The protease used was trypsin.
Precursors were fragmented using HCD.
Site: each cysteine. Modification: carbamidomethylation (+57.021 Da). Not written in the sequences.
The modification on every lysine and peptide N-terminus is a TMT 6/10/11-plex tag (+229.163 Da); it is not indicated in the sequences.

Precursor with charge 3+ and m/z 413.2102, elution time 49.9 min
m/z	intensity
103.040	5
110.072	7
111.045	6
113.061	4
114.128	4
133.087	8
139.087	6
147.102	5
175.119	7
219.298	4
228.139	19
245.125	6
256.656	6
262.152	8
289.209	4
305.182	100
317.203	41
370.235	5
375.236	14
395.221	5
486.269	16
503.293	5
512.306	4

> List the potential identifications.
SPGS[+79.9663]PQLSR [high]

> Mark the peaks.
175.12 [y1+], 262.15 [y2+], 375.24 [y3+], 503.29 [y4+], 317.20 [b1+], 245.13 [y2-NH3+], 486.27 [y4-NH3+], 289.21 [a1+]

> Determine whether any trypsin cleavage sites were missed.
No, none.

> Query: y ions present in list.
y1, y2, y3 and y4.

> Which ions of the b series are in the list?
b1.

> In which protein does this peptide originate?
Synapsin-3 (Syn3, Q8JZP2), residues 480 to 488.